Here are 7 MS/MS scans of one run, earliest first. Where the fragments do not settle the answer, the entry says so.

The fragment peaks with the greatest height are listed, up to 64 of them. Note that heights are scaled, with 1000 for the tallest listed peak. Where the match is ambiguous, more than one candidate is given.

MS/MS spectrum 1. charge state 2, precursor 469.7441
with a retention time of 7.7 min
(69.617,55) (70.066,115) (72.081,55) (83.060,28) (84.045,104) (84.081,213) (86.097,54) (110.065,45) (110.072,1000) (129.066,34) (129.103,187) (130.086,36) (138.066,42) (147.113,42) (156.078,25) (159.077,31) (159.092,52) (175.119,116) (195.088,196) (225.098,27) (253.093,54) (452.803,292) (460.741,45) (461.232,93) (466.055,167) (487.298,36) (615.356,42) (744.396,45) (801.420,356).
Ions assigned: 175.119: y1+ +R, 487.298: y4+ +IAQ, 615.356: y5+ +Q, 744.396: y6+ +E, 801.420: y7+ +G, 195.088: b2+ +HG, 460.741: precursor-H2O++, 461.232: precursor-NH3++, 84.045: E-H2O immonium, 86.097: L/I immonium, 110.072: H immonium
Peptide matches: {"HGEQIAQR": 0.90}
Mods: none

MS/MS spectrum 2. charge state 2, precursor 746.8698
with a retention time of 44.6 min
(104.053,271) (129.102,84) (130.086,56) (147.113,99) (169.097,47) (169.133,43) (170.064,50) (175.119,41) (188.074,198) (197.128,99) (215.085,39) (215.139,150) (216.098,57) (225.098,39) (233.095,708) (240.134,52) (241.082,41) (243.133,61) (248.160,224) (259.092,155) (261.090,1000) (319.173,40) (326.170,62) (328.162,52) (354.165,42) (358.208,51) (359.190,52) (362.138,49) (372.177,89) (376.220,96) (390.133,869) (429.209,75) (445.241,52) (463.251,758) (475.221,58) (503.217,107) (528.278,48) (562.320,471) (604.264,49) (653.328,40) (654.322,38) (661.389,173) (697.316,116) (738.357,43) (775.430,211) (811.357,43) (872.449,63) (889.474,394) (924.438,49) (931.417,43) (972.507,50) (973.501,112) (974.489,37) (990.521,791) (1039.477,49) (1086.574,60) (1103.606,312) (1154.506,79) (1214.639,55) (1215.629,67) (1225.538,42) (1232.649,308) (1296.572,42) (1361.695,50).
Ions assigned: none made
Peptide matches: no confident match

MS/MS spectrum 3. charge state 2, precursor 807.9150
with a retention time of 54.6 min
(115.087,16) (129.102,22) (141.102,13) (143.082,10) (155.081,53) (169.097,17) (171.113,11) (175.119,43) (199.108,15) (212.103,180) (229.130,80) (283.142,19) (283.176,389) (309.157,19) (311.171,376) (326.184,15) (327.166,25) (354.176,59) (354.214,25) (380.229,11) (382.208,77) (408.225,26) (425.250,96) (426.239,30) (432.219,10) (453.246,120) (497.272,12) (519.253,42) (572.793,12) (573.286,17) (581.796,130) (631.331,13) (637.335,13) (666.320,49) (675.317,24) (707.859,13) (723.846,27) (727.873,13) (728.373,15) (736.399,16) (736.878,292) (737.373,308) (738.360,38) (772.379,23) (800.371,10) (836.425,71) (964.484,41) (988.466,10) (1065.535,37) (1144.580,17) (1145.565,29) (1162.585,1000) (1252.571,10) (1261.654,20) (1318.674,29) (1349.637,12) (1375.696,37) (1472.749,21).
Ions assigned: none made
Peptide matches: no confident match

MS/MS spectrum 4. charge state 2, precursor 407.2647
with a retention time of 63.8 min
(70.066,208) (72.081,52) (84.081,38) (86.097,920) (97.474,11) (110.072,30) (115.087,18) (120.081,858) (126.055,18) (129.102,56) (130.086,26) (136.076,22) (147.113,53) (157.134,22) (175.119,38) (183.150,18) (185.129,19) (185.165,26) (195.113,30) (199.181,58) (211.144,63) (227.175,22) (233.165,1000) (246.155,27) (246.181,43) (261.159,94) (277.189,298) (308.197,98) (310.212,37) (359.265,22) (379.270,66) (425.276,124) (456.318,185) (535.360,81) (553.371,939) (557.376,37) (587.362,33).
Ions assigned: 147.113: y1+ +K, 246.181: y2+ +V, 359.265: y3+ +L, 456.318: y4+ +P, 553.371: y5+ +P, 277.189: y5++, 261.159: b2+ +FI, 129.102: y1-H2O+, 130.086: y1-NH3+, 233.165: a2+, 183.150: internal IP-CO, 195.113: internal PP, 211.144: internal IP, 308.197: internal IPP, 310.212: internal PLV, 70.066: P immonium, 72.081: V immonium, 84.081: K-NH3 immonium, 86.097: L/I immonium, 120.081: F immonium
Peptide matches: {"FIPPLVK": 0.85}
Mods: none

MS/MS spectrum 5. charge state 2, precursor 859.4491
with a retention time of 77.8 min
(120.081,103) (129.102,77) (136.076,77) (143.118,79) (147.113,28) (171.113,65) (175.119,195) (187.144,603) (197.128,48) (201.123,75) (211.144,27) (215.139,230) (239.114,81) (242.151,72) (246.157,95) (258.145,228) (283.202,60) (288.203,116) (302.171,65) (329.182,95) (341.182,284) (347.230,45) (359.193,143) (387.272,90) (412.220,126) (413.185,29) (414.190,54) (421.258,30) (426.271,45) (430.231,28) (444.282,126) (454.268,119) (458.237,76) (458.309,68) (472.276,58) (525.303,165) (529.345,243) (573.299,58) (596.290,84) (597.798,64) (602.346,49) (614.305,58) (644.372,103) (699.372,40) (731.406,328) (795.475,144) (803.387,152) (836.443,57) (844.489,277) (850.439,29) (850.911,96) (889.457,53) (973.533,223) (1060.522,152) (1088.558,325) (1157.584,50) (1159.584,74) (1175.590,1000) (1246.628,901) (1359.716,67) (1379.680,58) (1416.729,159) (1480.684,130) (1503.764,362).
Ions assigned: 175.119: y1+ +R, 1175.590: y11+, 1246.628: y12+ +A, 1359.716: y13+ +L, 1416.729: y14+ +G, 1503.764: y15+ +S, 215.139: b2+ +TI, 302.171: b3+ +S, 359.193: b4+ +G, 472.276: b5+ +L, 699.372: y7-H2O+, 1157.584: y11-H2O+, 197.128: b2-H2O+, 341.182: b4-H2O+, 454.268: b5-H2O+, 525.303: b6-H2O+, 187.144: a2+, 444.282: a5+, 143.118: internal GL-CO, 171.113: internal GL, 201.123: internal IS, 242.151: internal GLA, 258.145: internal ISG, 329.182: internal SGLA
Peptide matches: {"TISGLASEELSDAAVVR": 0.90}
Mods: none

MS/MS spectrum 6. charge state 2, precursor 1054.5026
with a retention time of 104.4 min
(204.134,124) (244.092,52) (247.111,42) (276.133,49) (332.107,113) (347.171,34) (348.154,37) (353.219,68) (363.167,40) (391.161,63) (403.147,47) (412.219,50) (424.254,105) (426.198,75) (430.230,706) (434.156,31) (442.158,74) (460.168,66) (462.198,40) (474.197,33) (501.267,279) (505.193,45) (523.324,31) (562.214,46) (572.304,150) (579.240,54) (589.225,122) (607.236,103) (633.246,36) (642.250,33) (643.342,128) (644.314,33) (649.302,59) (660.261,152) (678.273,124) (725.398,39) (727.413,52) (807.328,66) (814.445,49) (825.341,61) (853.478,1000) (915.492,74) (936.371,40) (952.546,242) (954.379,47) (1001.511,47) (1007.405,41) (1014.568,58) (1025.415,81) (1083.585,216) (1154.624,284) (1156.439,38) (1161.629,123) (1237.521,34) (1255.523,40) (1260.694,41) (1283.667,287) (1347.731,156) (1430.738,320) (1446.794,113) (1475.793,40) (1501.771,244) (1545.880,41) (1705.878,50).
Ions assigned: none made
Peptide matches: no confident match

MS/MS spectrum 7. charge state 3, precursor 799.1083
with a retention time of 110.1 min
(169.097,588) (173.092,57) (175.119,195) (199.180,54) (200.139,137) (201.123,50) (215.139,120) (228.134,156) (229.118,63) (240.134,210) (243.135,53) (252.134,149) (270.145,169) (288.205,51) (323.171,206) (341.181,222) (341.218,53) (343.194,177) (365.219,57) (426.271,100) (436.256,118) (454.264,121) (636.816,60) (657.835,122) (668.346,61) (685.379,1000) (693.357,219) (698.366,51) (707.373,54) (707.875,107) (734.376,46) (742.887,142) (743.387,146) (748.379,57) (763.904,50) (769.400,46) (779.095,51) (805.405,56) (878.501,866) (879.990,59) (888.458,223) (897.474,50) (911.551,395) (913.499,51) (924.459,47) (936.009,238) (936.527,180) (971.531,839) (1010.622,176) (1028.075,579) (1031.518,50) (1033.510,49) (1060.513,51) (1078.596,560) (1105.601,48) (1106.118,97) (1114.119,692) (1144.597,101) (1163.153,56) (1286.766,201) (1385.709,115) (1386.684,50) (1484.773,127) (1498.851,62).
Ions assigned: none made
Peptide matches: unassigned

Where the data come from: The sample under study is from Methylocystis hydrogenophila. Conditions of this sample: strain: SC2; material: cells. Proteolysis: trypsin. Note that the instrument was Q Exactive.